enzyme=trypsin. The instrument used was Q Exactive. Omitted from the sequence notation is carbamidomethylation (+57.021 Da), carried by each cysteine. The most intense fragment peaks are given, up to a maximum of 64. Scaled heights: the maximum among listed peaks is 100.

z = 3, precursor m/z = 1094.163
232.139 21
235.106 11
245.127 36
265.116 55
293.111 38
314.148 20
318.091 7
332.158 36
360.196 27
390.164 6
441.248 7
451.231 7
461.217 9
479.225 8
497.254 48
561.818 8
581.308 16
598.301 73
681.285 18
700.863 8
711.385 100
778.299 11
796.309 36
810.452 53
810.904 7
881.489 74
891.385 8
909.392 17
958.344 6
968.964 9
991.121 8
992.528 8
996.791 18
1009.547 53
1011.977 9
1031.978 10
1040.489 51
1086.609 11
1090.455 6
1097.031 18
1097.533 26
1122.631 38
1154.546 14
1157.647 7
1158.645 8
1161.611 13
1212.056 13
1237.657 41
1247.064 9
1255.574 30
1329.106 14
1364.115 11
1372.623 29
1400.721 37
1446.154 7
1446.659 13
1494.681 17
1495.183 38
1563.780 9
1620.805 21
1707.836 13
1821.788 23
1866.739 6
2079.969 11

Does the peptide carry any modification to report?
The answer is no.

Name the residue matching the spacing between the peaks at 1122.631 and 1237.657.
The two peaks differ by 115.026; this matches aspartate (D), residue mass 115.027.

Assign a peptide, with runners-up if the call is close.
#1 YEPFSFSDDIGSNNSGYYDLQAVLTHQGR | secure, 99%

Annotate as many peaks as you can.
* 232.14 = y2
* 360.20 = y3
* 497.25 = y4
* 598.30 = y5
* 711.39 = y6
* 810.45 = y7
* 881.49 = y8
* 441.25 = y8^2
* 1009.55 = y9
* 1122.63 = y10
* 561.82 = y10^2
* 1237.66 = y11
* 1400.72 = y12
* 700.86 = y12^2
* 1563.78 = y13
* 1620.81 = y14
* 810.90 = y14^2
* 1707.84 = y15
* 1011.98 = y18^2
* 2079.97 = y19
* 1040.49 = y19^2
* 1097.03 = y20^2
* 1154.55 = y21^2
* 1212.06 = y22^2
* 1255.57 = y23^2
* 1329.11 = y24^2
* 1372.62 = y25^2
* 1446.15 = y26^2
* 1494.68 = y27^2
* 996.79 = y27^3
* 293.11 = b2
* 390.16 = b3
* 992.53 = y9-NH3
* 1031.98 = y19-NH3^2
* 1247.06 = y23-NH3^2
* 1364.12 = y25-NH3^2
* 265.12 = a2
* 235.11 = internal FS
* 245.13 = internal PF
* 314.15 = internal PFS-H2O
* 318.09 = internal SDD
* 332.16 = internal PFS
* 479.23 = internal PFSF
* 681.29 = internal PFSFSD
* 1097.53 = y20^2 isotope
* 1446.66 = y26^2 isotope
* 1495.18 = y27^2 isotope